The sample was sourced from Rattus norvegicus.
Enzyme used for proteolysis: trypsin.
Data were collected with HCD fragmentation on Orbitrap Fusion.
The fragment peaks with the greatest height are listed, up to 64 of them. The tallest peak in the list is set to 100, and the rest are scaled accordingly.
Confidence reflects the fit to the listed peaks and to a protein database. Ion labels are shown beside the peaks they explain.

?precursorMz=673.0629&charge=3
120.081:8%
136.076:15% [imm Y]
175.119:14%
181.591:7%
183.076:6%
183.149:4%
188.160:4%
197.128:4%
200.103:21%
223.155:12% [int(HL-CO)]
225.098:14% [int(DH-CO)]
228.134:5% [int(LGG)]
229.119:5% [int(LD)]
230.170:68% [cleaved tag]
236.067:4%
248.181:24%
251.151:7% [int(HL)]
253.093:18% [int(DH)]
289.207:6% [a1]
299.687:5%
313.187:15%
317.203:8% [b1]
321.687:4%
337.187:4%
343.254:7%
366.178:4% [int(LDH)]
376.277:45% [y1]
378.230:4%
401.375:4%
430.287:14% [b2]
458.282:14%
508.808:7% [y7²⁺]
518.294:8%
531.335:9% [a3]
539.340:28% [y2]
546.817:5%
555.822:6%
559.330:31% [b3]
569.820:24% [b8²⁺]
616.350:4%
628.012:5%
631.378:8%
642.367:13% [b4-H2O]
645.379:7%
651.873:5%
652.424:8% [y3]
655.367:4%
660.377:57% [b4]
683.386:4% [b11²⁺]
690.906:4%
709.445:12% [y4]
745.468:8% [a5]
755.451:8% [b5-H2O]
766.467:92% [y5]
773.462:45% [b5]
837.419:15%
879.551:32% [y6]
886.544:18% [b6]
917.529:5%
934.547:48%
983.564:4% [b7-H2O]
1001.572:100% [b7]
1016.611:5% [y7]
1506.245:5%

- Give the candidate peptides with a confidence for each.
    [TMT6plex]-SLETLLDHLGGLYK[TMT6plex] | 99%

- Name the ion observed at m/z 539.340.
  m/z 539.340 is labelled y2, which refers to the last 2 residues (YK), charge 1+.